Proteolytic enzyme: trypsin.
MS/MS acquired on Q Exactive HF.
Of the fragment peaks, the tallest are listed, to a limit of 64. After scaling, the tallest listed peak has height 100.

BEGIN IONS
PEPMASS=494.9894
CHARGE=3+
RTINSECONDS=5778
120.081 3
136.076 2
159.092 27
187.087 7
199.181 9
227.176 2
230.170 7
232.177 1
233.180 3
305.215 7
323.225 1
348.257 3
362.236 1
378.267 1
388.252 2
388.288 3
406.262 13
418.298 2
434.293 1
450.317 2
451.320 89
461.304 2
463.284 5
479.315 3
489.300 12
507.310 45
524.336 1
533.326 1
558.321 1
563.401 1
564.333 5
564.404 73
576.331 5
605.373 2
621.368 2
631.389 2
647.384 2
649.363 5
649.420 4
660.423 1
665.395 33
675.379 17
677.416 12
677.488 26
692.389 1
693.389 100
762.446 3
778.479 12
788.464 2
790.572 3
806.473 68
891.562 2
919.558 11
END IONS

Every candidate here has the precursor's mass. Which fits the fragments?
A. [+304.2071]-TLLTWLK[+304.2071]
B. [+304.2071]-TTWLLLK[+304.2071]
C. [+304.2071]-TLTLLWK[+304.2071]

It is B, [+304.2071]-TTWLLLK[+304.2071].

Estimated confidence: 99%
Peaks accounted for:
mz,ion
159.092,imm(W)
199.181,internal LL-CO
227.176,internal LL
305.215,tag ion
378.267,a1
406.262,b1
434.293,y1-NH3
451.320,y1
479.315,a2
489.300,b2-H2O
507.310,b2
564.404,y2
665.395,a3
675.379,b3-H2O
677.488,y3
693.389,b3
778.479,a4
788.464,b4-H2O
790.572,y4
806.473,b4
891.562,a5
919.558,b5